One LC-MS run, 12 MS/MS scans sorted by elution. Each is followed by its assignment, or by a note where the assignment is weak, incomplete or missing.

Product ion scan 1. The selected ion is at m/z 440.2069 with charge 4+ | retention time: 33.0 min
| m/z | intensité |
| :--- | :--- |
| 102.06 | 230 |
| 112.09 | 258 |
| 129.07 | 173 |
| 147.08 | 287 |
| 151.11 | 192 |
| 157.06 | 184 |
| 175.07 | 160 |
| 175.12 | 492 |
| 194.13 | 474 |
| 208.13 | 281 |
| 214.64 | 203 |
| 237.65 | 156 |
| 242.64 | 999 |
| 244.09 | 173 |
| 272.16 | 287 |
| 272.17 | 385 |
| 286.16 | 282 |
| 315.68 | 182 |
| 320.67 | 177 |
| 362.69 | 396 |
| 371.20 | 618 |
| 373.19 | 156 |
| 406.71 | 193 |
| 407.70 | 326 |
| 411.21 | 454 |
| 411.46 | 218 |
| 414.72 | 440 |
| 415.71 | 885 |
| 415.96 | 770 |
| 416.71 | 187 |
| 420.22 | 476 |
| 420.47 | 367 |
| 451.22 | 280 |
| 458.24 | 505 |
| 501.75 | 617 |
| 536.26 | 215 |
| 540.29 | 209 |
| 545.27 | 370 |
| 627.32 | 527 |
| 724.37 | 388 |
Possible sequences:
1. [+144.1021]-RNS[+79.9663]SSSSSPSERPR, leaning
2. [+144.1021]-RNSS[+79.9663]SSSSPSERPR, doubtful
Species: Mus musculus
What each peak is for the leading candidate: 102.06 immonium E, 112.09 immonium R-NH3, 147.08 internal SS-CO, 151.11 b1²⁺, 157.06 internal SS-H2O, 175.07 internal SS, 175.12 y1, 208.13 b2²⁺, 214.64 y3²⁺, 242.64 b3-H3PO4²⁺, 272.17 y2, 286.16 b4-H3PO4²⁺, 362.69 y6-NH3²⁺, 371.20 y6²⁺, 373.19 b6-H3PO4²⁺, 414.72 y7²⁺, 415.71 precursor-H3PO4⁴⁺, 415.96 precursor-H3PO4⁴⁺ 13C, 416.71 b7-H3PO4²⁺, 458.24 y8²⁺, 501.75 y9²⁺, 536.26 y10-H2O²⁺, 540.29 y4-NH3, 545.27 y10²⁺, 627.32 y5-NH3, 724.37 y6-NH3

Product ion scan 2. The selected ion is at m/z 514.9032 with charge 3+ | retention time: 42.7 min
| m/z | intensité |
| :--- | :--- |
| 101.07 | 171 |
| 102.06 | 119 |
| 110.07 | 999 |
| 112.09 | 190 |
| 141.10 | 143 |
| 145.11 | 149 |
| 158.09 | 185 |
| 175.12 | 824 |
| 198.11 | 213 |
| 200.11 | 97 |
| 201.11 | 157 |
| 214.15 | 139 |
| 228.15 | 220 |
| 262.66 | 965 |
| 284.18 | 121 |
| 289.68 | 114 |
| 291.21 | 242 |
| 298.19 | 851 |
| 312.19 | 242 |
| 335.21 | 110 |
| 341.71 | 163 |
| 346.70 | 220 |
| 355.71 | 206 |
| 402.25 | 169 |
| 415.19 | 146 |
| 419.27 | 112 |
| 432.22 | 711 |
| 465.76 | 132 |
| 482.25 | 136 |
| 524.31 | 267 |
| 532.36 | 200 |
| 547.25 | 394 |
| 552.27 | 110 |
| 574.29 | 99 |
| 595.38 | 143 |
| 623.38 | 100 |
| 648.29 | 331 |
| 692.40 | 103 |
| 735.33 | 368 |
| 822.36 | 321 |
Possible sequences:
1. [+144.1021]-RPGS[+79.9663]VSSTDQER, fairly confident
Species: Mus musculus
Order not shown by the fragments: R1-G3, S4-V5, Q10-E11
What each peak is: 101.07 immonium Q, 102.06 immonium E, 112.09 immonium R-NH3, 145.11 intact tag, 158.09 y1-NH3, 175.12 y1, 228.15 b3²⁺, 262.66 b4-H3PO4²⁺, 312.19 b5-H3PO4²⁺, 355.71 b6-H3PO4²⁺, 415.19 y3-NH3, 432.22 y3, 482.25 precursor-H3PO4³⁺, 524.31 b4-H3PO4, 547.25 y4, 623.38 b5-H3PO4, 648.29 y5, 735.33 y6, 822.36 y7

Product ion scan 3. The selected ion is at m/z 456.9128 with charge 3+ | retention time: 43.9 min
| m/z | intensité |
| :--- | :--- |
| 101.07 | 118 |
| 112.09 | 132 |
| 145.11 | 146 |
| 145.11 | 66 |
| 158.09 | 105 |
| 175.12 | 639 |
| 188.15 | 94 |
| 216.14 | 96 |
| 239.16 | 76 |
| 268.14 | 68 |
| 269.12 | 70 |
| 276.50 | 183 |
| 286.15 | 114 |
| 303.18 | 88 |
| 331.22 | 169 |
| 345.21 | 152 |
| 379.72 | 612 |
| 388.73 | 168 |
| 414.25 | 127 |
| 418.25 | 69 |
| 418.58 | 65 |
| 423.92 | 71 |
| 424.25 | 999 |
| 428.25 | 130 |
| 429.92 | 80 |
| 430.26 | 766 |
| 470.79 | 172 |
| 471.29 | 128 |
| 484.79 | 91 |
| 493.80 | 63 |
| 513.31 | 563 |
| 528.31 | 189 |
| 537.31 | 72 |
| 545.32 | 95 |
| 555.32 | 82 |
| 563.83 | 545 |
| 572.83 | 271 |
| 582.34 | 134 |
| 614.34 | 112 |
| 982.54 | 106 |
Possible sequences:
1. [+144.1021]-ANSK[+144.1021]S[+79.9663]PLQR, confident
Species: Mus musculus
Order not shown by the fragments: N2-K4, P6-L7
What each peak is: 101.07 immonium Q, 112.09 immonium R-NH3, 145.11 intact tag, 158.09 y1-NH3, 175.12 y1, 188.15 a1, 216.14 b1, 286.15 y2-NH3, 303.18 y2, 345.21 b4²⁺, 379.72 b5-H3PO4²⁺, 424.25 precursor-H3PO4³⁺, 428.25 b6-H3PO4²⁺, 471.29 y7-H3PO4²⁺, 484.79 b7-H3PO4²⁺, 513.31 y4, 528.31 y8-H3PO4²⁺, 582.34 y5-H3PO4

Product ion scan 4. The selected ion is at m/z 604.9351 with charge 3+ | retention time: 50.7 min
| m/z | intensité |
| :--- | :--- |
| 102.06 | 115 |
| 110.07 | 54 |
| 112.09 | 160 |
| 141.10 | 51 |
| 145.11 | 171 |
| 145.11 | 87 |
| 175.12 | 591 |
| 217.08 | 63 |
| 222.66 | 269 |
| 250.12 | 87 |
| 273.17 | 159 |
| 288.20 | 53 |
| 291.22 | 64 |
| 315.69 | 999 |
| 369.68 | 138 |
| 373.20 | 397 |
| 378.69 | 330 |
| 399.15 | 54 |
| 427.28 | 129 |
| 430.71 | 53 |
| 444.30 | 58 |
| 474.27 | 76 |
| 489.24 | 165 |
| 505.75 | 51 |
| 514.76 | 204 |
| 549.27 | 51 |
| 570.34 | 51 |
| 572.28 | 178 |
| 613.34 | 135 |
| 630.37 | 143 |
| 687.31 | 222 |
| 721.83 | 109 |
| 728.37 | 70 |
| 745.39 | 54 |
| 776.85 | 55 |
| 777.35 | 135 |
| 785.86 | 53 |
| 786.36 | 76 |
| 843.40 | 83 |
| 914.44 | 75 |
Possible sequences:
1. [+144.1021]-QSEES[+79.9663]PADDGELRR, confident
Species: Mus musculus
Order not shown by the fragments: S2-E3, E4-S5, P6-A7, G10-E11, L12-R13
What each peak is: 102.06 immonium E, 112.09 immonium R-NH3, 145.11 intact tag, 175.12 y1, 217.08 internal SE, 222.66 y3²⁺, 273.17 b1, 315.69 y5²⁺, 373.20 y6²⁺, 399.15 internal PADD, 427.28 y3-NH3, 430.71 y7²⁺, 444.30 y3, 489.24 b3, 505.75 y9-H2O²⁺, 514.76 y9²⁺, 549.27 y10-H3PO4²⁺, 572.28 precursor-H3PO4³⁺, 613.34 y5-NH3, 630.37 y5, 687.31 b5-H3PO4, 721.83 y13-H3PO4²⁺, 728.37 y6-NH3, 745.39 y6, 843.40 y7-NH3, 914.44 y8-NH3

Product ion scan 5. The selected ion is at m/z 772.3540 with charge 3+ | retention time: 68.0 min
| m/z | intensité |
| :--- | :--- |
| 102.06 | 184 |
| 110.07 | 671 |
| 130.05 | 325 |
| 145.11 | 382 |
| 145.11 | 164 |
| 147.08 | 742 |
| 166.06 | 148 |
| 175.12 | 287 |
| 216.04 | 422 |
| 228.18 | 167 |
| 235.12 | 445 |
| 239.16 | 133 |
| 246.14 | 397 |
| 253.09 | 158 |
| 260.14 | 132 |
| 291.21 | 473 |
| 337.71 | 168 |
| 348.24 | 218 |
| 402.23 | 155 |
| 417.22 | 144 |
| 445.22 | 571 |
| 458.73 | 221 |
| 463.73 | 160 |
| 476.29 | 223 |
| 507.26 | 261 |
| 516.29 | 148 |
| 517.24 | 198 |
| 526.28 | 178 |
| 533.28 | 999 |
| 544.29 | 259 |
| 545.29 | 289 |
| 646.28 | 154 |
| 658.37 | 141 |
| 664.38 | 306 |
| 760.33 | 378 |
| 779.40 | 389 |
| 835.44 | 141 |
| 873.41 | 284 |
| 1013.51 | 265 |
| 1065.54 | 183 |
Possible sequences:
1. [+144.1021]-NEEENIY[+79.9663]SVPHDSTQGK[+144.1021], leaning
2. [+144.1021]-NEEENIYS[+79.9663]VPHDSTQGK[+144.1021], doubtful
Species: Mus musculus
What each peak is for the leading candidate: 102.06 immonium E, 110.07 immonium H, 145.11 intact tag, 216.04 immonium Y(ph), 291.21 y1, 348.24 y2, 458.73 y7²⁺, 476.29 y3, 507.26 y8²⁺, 517.24 b3, 646.28 b4, 664.38 y5, 760.33 b5, 779.40 y6, 873.41 b6, 1013.51 y8

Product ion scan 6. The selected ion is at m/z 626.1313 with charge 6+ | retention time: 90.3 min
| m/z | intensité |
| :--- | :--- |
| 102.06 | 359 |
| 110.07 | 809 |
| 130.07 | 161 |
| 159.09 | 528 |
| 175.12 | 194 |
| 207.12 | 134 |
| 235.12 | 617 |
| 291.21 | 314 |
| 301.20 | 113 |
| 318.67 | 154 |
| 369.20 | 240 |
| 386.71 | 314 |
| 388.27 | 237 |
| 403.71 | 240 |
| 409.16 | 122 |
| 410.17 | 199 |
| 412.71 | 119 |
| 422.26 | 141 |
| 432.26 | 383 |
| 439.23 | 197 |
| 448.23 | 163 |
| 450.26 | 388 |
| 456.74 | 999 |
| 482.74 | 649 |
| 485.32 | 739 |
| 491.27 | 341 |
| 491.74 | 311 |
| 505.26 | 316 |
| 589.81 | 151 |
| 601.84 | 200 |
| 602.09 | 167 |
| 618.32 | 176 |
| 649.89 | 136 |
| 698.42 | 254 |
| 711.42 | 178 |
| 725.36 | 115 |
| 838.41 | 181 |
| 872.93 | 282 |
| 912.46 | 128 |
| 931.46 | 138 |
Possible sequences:
1. [+144.1021]-APHWTSASLTEAAAHPHS[+79.9663]PEMK[+144.1021]DQGGAGEGLSR, tentative
2. [+144.1021]-APHWTSAS[+79.9663]LTEAAAHPHSPEMK[+144.1021]DQGGAGEGLSR, doubtful
3. [+144.1021]-APHWTS[+79.9663]ASLTEAAAHPHSPEMK[+144.1021]DQGGAGEGLSR, doubtful
4. [+144.1021]-APHWTSASLT[+79.9663]EAAAHPHSPEMK[+144.1021]DQGGAGEGLSR, doubtful
Species: Mus musculus
What each peak is for the leading candidate: 102.06 immonium E, 110.07 immonium H, 159.09 immonium W, 175.12 y1, 207.12 internal PH-CO, 235.12 internal PH, 318.67 b4²⁺, 369.20 b5²⁺, 403.71 b6-H2O²⁺, 412.71 b6²⁺, 422.26 a3, 432.26 y4, 439.23 b7-H2O²⁺, 448.23 b7²⁺, 450.26 b3, 482.74 b8-H2O²⁺, 491.74 b8²⁺, 589.81 b10-H2O²⁺, 618.32 y6, 725.36 y13²⁺, 838.41 b15²⁺, 872.93 y16-H3PO4²⁺, 931.46 y10

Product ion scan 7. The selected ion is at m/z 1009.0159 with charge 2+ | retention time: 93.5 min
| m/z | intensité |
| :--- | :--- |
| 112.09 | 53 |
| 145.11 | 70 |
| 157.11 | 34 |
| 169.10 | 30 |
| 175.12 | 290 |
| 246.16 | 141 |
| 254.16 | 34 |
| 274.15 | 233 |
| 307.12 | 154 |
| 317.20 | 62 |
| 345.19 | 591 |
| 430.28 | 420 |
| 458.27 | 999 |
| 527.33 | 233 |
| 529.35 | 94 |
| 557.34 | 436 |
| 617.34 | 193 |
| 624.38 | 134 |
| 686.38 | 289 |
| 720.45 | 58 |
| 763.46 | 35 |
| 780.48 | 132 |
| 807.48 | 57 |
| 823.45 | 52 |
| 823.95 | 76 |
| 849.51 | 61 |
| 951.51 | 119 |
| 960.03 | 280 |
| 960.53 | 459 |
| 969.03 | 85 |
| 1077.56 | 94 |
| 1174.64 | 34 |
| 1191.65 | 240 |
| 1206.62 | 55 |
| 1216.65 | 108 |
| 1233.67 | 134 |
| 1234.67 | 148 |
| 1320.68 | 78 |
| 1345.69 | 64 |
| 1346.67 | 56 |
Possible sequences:
1. [+144.1021]-EALVEPASES[+79.9663]PRPALAR, fairly confident
Species: Mus musculus
Order not shown by the fragments: P6-S10, P11-R12, A14-L15
What each peak is: 112.09 immonium R-NH3, 145.11 intact tag, 157.11 y1-H2O, 169.10 internal PA, 175.12 y1, 246.16 y2, 254.16 internal PR, 274.15 b1, 317.20 a2, 345.19 b2, 430.28 y4, 458.27 b3, 527.33 y5, 529.35 a4, 557.34 b4, 617.34 y12-H3PO4²⁺, 686.38 b5, 763.46 y7-NH3, 780.48 y7, 823.45 y16-H3PO4²⁺, 823.95 y16-H3PO4²⁺ 13C, 849.51 y8-H3PO4, 960.03 precursor-H3PO4²⁺, 960.53 precursor-H3PO4²⁺ 13C, 1233.67 y12-H3PO4, 1234.67 y12-H3PO4 13C

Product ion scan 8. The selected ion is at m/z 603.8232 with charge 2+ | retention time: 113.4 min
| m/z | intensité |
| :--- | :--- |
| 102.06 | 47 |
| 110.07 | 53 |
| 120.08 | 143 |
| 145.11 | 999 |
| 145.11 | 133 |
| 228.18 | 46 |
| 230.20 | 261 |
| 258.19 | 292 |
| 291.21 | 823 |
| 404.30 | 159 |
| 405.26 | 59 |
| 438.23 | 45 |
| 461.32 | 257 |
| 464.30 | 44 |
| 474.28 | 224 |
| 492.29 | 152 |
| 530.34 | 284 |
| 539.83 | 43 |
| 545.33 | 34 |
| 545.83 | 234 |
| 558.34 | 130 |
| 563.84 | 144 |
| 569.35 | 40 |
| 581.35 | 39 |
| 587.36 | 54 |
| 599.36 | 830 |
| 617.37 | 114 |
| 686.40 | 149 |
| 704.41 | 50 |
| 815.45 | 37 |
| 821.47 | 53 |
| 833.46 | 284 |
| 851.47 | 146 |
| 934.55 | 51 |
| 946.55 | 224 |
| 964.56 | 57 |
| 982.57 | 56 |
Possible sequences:
1. [+144.1021]-LFSSS[+79.9663]GLK[+144.1021], fairly confident
2. [+144.1021]-LFSS[+79.9663]SGLK[+144.1021], doubtful
Species: Mus musculus
Order not shown by the fragments: S4-S5
What each peak is for the leading candidate: 120.08 immonium F, 145.11 intact tag, 230.20 a1, 258.19 b1, 291.21 y1, 404.30 y2, 405.26 b2, 461.32 y3, 464.30 a3, 474.28 b3-H2O, 492.29 b3, 530.34 y4-H3PO4, 617.37 y5-H3PO4, 704.41 y6-H3PO4, 851.47 y7-H3PO4

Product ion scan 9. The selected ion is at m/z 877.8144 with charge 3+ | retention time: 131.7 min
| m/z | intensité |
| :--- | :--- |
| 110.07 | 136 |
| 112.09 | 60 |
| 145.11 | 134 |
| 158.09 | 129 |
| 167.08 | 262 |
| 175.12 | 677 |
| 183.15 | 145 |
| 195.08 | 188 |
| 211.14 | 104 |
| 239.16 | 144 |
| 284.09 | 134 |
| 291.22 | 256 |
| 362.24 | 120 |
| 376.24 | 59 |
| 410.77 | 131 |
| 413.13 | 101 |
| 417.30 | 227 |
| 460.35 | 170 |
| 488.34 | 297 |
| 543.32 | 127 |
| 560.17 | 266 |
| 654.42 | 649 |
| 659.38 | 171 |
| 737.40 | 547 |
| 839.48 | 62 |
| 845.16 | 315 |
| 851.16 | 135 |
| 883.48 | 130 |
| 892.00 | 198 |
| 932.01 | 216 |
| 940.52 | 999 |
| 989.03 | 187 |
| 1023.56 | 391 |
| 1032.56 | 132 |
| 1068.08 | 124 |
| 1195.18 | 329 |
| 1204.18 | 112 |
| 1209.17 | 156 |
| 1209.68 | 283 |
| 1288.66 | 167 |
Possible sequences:
1. [+144.1021]-K[+144.1021]APS[+79.9663]PPPLGLPLRSDSFSVAAR, fairly confident
Species: Mus musculus
Order not shown by the fragments: P3-S4, P6-D15, S16-A21
What each peak is: 112.09 immonium R-NH3, 145.11 intact tag, 158.09 y1-NH3, 175.12 y1, 183.15 internal PL-CO, 211.14 internal PL, 376.24 b5-H3PO4²⁺, 417.30 b1, 460.35 a2, 488.34 b2, 654.42 b4-H3PO4, 737.40 y7, 845.16 precursor-H3PO4³⁺, 883.48 y17-NH3²⁺, 892.00 y17²⁺, 932.01 y18-NH3²⁺, 940.52 y18²⁺, 1023.56 y20-H3PO4²⁺, 1288.66 y12-NH3

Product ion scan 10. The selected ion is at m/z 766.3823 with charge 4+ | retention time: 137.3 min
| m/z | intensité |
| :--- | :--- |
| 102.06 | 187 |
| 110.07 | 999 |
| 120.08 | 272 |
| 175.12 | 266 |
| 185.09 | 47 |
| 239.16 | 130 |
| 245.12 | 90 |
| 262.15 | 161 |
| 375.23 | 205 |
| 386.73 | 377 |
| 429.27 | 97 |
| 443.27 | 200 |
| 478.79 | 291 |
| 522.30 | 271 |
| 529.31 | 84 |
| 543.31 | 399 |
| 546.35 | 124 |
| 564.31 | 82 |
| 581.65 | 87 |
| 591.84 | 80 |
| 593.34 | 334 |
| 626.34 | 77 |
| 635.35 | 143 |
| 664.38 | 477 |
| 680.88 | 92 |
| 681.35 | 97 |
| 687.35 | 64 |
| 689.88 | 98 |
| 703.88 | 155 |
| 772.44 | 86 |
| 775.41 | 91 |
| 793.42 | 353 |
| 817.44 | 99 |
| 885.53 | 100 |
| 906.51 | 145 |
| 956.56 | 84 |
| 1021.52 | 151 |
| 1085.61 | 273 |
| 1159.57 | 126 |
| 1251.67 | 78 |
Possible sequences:
1. [+144.1021]-EK[+144.1021]PELAEPSHLNGPSS[+79.9663]DLEAAFLSR, tentative
2. [+144.1021]-EK[+144.1021]PELAEPSHLNGPS[+79.9663]SDLEAAFLSR, doubtful
Species: Mus musculus
What each peak is for the leading candidate: 102.06 immonium E, 110.07 immonium H, 120.08 immonium F, 175.12 y1, 185.09 internal PS, 245.12 y2-NH3, 262.15 y2, 375.23 y3, 386.73 b4²⁺, 443.27 b5²⁺, 478.79 b6²⁺, 522.30 y4, 543.31 b7²⁺, 546.35 b2, 564.31 b13³⁺, 591.84 b8²⁺, 593.34 y5, 626.34 b9-H2O²⁺, 635.35 b9²⁺, 664.38 y6, 703.88 b10²⁺, 772.44 b4, 775.41 y7-H2O, 793.42 y7, 817.44 b12²⁺, 885.53 b5, 906.51 y8, 956.56 b6, 1085.61 b7

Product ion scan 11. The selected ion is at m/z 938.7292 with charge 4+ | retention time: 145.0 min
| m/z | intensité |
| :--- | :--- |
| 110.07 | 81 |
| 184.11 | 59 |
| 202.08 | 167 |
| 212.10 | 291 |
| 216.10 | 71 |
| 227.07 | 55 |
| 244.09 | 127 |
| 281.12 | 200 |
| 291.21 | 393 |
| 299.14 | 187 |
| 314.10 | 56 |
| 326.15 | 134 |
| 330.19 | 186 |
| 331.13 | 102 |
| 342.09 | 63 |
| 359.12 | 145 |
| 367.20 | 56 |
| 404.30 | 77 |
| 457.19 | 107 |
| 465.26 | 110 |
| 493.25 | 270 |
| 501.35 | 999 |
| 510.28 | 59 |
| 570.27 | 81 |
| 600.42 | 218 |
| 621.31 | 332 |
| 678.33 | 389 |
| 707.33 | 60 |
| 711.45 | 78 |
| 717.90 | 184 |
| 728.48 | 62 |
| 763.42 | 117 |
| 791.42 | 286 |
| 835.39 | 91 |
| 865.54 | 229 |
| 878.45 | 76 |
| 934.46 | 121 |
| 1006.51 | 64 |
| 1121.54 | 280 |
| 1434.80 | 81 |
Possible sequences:
1. [+144.1021]-GQYQGLSQDPNSLSNLDQDLPNNMIHQVPIK[+144.1021], confident
Species: Mus musculus
Order not shown by the fragments: G1-Q2, P10-L20, P21-I25
What each peak is: 110.07 immonium H, 184.11 internal PN-CO, 202.08 internal NS, 212.10 internal PN, 216.10 internal SQ, 244.09 internal QD, 281.12 internal PNS-H2O, 291.21 y1, 299.14 internal PNS, 326.15 internal PNN, 330.19 b2, 331.13 internal SQD, 359.12 internal DQD, 404.30 y2, 457.19 internal PNNM, 465.26 a3, 493.25 b3, 501.35 y3, 570.27 internal PNNMI, 600.42 y4, 621.31 b4, 678.33 b5, 707.33 internal PNNMIH, 711.45 y5-NH3, 717.90 y11²⁺, 728.48 y5, 763.42 a6, 791.42 b6, 865.54 y6, 878.45 b7, 1006.51 b8, 1121.54 b9, 1434.80 y11

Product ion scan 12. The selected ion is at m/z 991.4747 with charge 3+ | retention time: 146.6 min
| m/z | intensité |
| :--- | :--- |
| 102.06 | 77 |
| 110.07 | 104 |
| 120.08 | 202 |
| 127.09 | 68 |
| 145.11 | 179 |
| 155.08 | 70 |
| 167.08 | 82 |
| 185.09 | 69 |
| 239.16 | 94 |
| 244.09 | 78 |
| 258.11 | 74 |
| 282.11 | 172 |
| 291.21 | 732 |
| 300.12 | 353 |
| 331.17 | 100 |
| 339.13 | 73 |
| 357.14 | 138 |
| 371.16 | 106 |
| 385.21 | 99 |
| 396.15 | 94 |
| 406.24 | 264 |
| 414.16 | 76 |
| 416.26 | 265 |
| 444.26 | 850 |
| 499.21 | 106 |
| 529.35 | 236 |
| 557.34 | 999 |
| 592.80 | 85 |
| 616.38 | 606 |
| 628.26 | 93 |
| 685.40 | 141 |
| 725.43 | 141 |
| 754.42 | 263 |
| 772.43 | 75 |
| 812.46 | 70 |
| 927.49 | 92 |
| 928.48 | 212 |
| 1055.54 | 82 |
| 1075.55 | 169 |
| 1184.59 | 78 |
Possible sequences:
1. [+144.1021]-EGLLPASDQEAGGPSDIFSSSS[+79.9663]PLDK[+144.1021], fairly confident
Species: Mus musculus
Order not shown by the fragments: E1-G2, P5-A6, A11-S22, P23-L24
What each peak is: 102.06 immonium E, 120.08 immonium F, 127.09 internal GP-CO, 145.11 intact tag, 155.08 internal GP, 167.08 internal PS-H2O, 185.09 internal PS, 244.09 internal DQ, 258.11 internal QE, 282.11 internal PSD-H2O, 291.21 y1, 300.12 internal PSD, 331.17 b2, 357.14 internal GPSD, 371.16 internal PASD, 406.24 y2, 416.26 a3, 444.26 b3, 499.21 internal PASDQ, 529.35 a4, 557.34 b4, 616.38 y4, 628.26 internal PASDQE, 685.40 y5-H3PO4, 725.43 b6, 772.43 y6-H3PO4, 812.46 b7, 927.49 b8, 1055.54 b9, 1184.59 b10

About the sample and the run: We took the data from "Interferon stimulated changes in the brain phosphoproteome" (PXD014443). The sample comes from Mus musculus. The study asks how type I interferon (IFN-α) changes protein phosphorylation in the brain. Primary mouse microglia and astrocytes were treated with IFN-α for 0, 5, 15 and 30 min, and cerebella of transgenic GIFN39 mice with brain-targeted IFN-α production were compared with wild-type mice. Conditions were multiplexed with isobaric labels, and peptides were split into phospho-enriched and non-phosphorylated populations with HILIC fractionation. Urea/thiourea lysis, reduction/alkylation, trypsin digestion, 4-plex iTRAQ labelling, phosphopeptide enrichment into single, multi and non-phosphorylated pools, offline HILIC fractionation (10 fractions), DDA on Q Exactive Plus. Recorded for this sample: material: primary astrocytes; extract: singly phosphorylated peptides; fraction: 2. The digestion used trypsin.